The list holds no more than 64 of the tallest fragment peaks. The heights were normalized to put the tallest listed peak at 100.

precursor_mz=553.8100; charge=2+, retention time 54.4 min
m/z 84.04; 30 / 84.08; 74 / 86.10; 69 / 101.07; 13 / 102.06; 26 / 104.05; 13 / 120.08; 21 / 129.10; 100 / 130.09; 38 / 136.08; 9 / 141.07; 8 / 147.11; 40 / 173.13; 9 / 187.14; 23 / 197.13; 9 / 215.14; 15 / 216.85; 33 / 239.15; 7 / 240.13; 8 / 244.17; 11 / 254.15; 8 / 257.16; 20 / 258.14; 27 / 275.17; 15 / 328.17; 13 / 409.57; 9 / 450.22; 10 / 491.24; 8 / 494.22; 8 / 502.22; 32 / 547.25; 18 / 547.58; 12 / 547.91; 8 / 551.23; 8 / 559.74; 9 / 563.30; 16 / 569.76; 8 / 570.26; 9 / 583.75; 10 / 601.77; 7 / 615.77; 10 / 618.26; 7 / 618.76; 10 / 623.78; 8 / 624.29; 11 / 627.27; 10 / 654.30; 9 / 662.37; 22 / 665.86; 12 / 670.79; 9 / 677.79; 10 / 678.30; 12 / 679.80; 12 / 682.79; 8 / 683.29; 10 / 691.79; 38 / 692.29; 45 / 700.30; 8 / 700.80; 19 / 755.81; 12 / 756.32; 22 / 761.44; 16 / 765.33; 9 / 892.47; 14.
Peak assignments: y1+ +K at 147.11, y4+ +SSE at 450.22, y5+ +L at 563.30, y6+ +V at 662.37, y7+ +V at 761.44, y8+ +M at 892.47, b2+ +LT at 215.14, y1-H2O+ at 129.10, y1-NH3+ at 130.09, y2-H2O+ at 258.14, b2-H2O+ at 197.13, b3-H2O+ at 328.17, a2+ at 187.14, E-H2O immonium at 84.04, K-NH3 immonium at 84.08, L/I immonium at 86.10, E immonium at 102.06, M immonium at 104.05
Best hit: LTMVVLSSEK
Confidence in the match: firm, 99%
PTMs: none; Error: +0.1 ppm; Explained intensity: 48%; Backbone bonds with an ion: 6 of 9; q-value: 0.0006; From protein: THO complex subunit 2 (Thoc2, B1AZI6); Residues: 313-322; Organism: Mus musculus; Observed mass: 1105.605 Da; Residues whose order the peaks leave open: L1-T2, S7-E9

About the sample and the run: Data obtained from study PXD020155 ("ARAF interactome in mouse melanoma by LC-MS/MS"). Taxon: Mus musculus. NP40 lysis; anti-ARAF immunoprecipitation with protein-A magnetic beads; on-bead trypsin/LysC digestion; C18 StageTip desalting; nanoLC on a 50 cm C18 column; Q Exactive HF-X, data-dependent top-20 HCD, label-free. Experimental condition: strain: NRAS-mutated mouse melanoma cells; material: cultured melanoma cells; medium: HAM F-12 with 10% fetal bovine serum; extract: anti-ARAF immunoprecipitation, on-bead tryptic digest. Cleaved with trypsin. Spectra were recorded on Q Exactive HF-X using HCD fragmentation.